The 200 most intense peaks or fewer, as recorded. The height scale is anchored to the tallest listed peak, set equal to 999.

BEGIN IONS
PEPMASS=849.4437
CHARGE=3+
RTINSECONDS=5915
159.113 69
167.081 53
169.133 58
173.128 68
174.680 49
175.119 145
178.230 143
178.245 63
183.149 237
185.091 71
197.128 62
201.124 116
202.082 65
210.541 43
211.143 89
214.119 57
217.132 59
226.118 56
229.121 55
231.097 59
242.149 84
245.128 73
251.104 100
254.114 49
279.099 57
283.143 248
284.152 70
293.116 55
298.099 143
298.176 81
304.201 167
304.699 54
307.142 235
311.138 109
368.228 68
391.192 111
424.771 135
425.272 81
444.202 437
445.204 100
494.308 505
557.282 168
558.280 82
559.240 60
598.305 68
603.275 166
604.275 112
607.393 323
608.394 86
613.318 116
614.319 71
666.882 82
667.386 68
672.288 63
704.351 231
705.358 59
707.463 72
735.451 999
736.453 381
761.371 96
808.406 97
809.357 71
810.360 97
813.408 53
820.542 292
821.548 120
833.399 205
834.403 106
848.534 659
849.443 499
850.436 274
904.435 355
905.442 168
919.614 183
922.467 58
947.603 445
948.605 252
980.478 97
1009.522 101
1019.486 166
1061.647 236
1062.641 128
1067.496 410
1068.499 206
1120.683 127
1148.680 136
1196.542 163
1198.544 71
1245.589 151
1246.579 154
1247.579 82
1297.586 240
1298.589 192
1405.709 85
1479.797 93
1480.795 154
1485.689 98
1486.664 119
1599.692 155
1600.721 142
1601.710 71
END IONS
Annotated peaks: 183.149 -> int PL-CO | 202.082 -> int NS | 211.143 -> int PL | 214.119 -> int VN | 231.097 -> int TE | 242.149 -> int LQ | 298.099 -> int HC[Carbamidomethyl] | 304.201 -> b_5 2+ | 304.699 -> b_5 2+ 13C | 307.142 -> y_2 | 368.228 -> b_6 2+ | 424.771 -> b_7 2+ | 425.272 -> b_7 2+ 13C | 444.202 -> y_3 | 445.204 -> y_3 13C | 494.308 -> b_4 | 557.282 -> y_4 | 607.393 -> b_5 | 608.394 -> b_5 13C | 666.882 -> b_12-H2O 2+ | 667.386 -> b_12-H2O 2+ 13C | 704.351 -> y_5 | 705.358 -> y_5 13C | 735.451 -> b_6 | 736.453 -> b_6 13C | 833.399 -> y_6 | 834.403 -> y_6 13C | 849.443 -> p 3+ | 904.435 -> y_7 | 905.442 -> y_7 13C | 919.614 -> a_8 | 947.603 -> b_8 | 948.605 -> b_8 13C | 1061.647 -> b_9 | 1062.641 -> b_9 13C | 1067.496 -> y_8 | 1068.499 -> y_8 13C | 1120.683 -> a_10 | 1148.680 -> b_10 | 1196.542 -> y_9 | 1297.586 -> y_10 | 1298.589 -> y_10 13C | 1479.797 -> b_13 | 1480.795 -> b_13 13C | 1599.692 -> y_13
Candidates, best first:
  [Formyl]-RPLVLQLVNSTTEYAEFLHC[Carbamidomethyl]K	favoured
Neutral mass: 2545.309 Da

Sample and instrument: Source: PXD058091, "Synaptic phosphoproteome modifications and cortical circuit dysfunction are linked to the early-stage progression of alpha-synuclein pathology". Sampled organism(s): Mus musculus. Digestion of the proteins employed trypsin. Instrument: Orbitrap Fusion Lumos (fragmentation by HCD).